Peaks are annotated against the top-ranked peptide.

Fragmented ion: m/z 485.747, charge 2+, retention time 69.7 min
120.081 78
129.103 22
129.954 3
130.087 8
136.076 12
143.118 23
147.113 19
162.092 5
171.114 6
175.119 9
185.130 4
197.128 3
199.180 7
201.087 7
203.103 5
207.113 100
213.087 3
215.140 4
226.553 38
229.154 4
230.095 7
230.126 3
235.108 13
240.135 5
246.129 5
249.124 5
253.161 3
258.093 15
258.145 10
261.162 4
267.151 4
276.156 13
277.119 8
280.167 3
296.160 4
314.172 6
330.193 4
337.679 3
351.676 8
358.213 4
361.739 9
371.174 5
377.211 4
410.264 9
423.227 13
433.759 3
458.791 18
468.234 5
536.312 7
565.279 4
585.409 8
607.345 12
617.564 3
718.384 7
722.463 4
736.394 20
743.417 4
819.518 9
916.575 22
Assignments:
147.113 y1
276.156 y2
423.227 y3
536.312 y4
607.345 y5
736.394 y6
235.108 b2
129.103 y1-H2O
130.087 y1-NH3
258.145 y2-H2O
718.384 y6-H2O
207.113 a2
185.130 int. AL
201.087 int. EA
249.124 int. FE-CO
261.162 int. LF
277.119 int. FE
296.160 int. EAL-H2O
314.172 int. EAL
120.081 immonium F
ID: SFEALFEK
Est. probability: 99%
Matched intensity: 55% | Bonds covered: 6 of 7 | From protein: DAK2 domain-containing protein (CBS1_08250, A0ABX5QTW3) | Residues: 151-158 | Taxon: Fervidobacterium changbaicum | Precursor neutral mass: 969.479 Da | Cleavage: one end was not made by the enzyme

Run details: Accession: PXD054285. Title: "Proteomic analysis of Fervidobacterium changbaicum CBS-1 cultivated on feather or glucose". Taxonomy: Fervidobacterium changbaicum. The sample: strain: CBS-1; genome: CP026721. Enzymatic digestion was performed using trypsin. Note that the instrument was Orbitrap Exploris 480.